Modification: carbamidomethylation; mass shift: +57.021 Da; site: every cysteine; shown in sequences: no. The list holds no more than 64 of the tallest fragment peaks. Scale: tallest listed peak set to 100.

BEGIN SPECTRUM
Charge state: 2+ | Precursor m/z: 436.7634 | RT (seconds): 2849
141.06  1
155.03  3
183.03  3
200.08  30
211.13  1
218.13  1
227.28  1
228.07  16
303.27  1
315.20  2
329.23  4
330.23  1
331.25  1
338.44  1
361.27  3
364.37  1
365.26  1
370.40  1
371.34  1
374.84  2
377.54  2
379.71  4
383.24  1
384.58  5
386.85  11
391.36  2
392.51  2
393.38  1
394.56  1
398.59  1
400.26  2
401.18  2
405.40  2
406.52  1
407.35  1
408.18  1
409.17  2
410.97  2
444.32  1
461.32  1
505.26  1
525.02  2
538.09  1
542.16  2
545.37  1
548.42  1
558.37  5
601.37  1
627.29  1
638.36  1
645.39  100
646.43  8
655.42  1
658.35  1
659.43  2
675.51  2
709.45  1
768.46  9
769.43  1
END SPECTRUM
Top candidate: NISNIIAK [99%]
Chemical formula: C38H69N11O12
Calculated mass: 871.5127 Da
Share of listed intensity explained: 61%
Bond coverage: 3 of 7
Taxon: Mesomycoplasma hyopneumoniae
Ion assignments: 200.08 (a2 or y2-H2O), 228.07 (b2), 379.71 (y7++), 558.37 (y5), 645.39 (y6), 646.43 (y6 isotope)

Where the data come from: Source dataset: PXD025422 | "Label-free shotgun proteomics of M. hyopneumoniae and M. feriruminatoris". Species listed for the study: Mesomycoplasma hyopneumoniae 232 and Mycoplasma feriruminatoris. Conditions of this sample: strain: 232; material: cells; medium: Hayflick medium without glucose with 0.5% sodium pyruvate; time: 48 h growth. Protease used: trypsin. The measurements used LTQ Orbitrap Velos as the mass spectrometer and CID for fragmentation. The fragment scans are low resolution (about ±0.5 m/z).